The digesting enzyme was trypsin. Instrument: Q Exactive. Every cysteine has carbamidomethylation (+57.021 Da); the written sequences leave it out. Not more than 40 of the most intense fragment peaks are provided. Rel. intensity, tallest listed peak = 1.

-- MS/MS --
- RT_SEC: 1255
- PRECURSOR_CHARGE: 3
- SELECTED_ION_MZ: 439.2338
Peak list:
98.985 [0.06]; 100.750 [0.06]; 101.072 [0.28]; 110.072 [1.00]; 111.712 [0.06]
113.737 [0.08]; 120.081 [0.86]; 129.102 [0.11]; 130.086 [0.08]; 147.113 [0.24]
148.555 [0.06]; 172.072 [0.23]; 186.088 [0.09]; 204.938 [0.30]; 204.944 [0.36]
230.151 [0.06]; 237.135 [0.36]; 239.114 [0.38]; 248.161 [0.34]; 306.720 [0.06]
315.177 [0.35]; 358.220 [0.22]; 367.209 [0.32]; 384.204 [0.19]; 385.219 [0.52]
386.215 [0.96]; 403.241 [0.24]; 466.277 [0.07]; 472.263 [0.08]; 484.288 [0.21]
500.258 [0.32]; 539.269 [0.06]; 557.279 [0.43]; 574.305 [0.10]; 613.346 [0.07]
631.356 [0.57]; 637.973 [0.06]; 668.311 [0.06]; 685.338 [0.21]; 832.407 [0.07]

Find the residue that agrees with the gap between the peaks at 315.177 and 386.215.
The residue mass of alanine (A) is 71.037, which matches the gap of 71.038.

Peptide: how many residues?
Length: 12 residues.

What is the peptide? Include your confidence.
RGTANGQFVHTK
Est. probability: 99%

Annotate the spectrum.
147.113: y1+
248.161: y2+
385.219: y3+
484.288: y4+
631.356: y5+
315.177: b3+
386.215: b4+
500.258: b5+
557.279: b6+
685.338: b7+
832.407: b8+
129.102: y1-H2O+
130.086: y1-NH3+
230.151: y2-H2O+
367.209: y3-H2O+
466.277: y4-H2O+
613.346: y5-H2O+
539.269: b6-H2O+
668.311: b7-NH3+
358.220: a4+
472.263: a5+
172.072: int(NG)
186.088: int(AN)
237.135: int(VH)
239.114: int(HT)
384.204: int(FVH)
101.072: immonium Q
110.072: immonium H
120.081: immonium F